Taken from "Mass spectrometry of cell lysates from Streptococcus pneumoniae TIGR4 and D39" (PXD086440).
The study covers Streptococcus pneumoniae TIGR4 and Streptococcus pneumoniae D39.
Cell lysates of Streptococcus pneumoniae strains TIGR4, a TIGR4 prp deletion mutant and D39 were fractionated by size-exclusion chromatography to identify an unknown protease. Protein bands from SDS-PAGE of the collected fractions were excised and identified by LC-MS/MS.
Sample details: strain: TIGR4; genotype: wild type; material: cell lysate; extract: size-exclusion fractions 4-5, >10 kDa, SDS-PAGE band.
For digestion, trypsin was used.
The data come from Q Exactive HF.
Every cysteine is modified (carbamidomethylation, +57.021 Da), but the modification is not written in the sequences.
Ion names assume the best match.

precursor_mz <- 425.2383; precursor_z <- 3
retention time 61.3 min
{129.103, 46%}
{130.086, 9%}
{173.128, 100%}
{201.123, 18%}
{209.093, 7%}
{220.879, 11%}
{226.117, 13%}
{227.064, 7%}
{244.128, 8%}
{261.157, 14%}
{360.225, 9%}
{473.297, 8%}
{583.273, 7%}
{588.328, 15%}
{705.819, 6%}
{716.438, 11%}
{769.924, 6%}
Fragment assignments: y2 261.157, y3 360.225, y5 588.328, y6 716.438, b2 201.123, y1-18 129.103, y1-17 130.086, y2-17 244.128, a2 173.128
Interpretation: SLEDIKDIVNK
Confidence in the match: 99%
Competing matches: none
Chemical formula: C55H96N14O20
Explained intensity: 77%
Bonds covered: 5 of 10
Observed mass: 1272.693 Da
Stretches of unproven order: S1-L2, E3-I5, D7-I8, N10-K11